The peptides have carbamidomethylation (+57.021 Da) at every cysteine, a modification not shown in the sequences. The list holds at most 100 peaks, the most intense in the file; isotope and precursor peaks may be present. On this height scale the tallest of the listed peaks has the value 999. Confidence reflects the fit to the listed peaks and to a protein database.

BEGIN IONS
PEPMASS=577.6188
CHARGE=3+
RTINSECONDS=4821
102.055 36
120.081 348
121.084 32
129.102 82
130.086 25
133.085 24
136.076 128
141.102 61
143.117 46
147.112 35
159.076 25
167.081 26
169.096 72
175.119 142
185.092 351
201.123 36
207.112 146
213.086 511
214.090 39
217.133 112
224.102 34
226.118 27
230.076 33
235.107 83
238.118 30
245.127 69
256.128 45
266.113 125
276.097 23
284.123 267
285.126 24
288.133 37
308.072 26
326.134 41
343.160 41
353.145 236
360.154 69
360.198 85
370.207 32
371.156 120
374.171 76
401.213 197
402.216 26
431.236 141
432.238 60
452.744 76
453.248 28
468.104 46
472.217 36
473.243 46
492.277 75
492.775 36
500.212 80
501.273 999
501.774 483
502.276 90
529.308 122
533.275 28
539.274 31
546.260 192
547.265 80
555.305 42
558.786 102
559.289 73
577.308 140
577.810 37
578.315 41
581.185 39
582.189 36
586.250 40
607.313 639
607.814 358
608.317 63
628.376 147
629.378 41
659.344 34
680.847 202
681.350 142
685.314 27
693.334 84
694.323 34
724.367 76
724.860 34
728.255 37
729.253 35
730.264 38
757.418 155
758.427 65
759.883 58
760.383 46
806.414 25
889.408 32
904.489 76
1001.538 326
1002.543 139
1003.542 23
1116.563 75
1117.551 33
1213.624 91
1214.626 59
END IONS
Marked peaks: 175.119 = y1 | 401.213 = y3 | 529.308 = y4 | 628.376 = y5 | 757.418 = y6 | 904.489 = y7 | 452.744 = y7(2+) | 1001.538 = y8 | 501.273 = y8(2+) | 1116.563 = y9 | 558.786 = y9(2+) | 1213.624 = y10 | 607.313 = y10(2+) | 680.847 = y11(2+) | 724.367 = y12(2+) | 759.883 = y13(2+) | 539.274 = y14(3+) | 213.086 = b2 | 284.123 = b3 | 371.156 = b4 | 370.207 = y6-18(2+) | 266.113 = b3-18 | 353.145 = b4-18 | 500.212 = b5-18 | 185.092 = a2 | 256.128 = a3 | 343.160 = a4 | 141.102 = int PA-28 | 159.076 = int AS | 169.096 = int PA | 207.112 = int SF-28 | 217.133 = int FP-28 | 235.107 = int SF | 245.127 = int FP | 360.154 = int FPD | 374.171 = int PFE | 586.250 = int PDPFE | 685.314 = int PDPFEV | 102.055 = Imm-E | 120.081 = Imm-F | 121.084 = Imm-F 13C | 214.090 = b2 13C | 285.126 = b3 13C | 402.216 = y3 13C | 453.248 = y7(2+) 13C | 501.774 = y8(2+) 13C | 502.276 = y8(2+) 13C2 | 559.289 = y9(2+) 13C | 607.814 = y10(2+) 13C | 608.317 = y10(2+) 13C2 | 629.378 = y5 13C | 681.350 = y11(2+) 13C | 758.427 = y6 13C | 760.383 = y13(2+) 13C | 1002.543 = y8 13C | 1003.542 = y8 13C2 | 1214.626 = y10 13C
Top hit: DPASFPDPFEVKPER - 99%
Error: +2.0 ppm; Intensity explained: 79%; Bonds covered: 13 of 14; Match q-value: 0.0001; Neutral mass: 1729.835 Da
Likely co-fragmented peptide: M[Oxidation]CCLFINDLDAGAGR/3 at m/z 576.92, with 308.072 = b2 | 360.198 = y4 | 431.236 = y5 | 468.104 = b3 | 546.260 = y6 | 581.185 = b4 | 659.344 = y7 | 728.255 = b5

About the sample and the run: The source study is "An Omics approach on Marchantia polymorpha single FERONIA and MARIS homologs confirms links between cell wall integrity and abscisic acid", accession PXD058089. The specimen is from Marchantia polymorpha. Digestion was done with trypsin. The fragmentation method was HCD, and the measurements were made on Q Exactive Plus.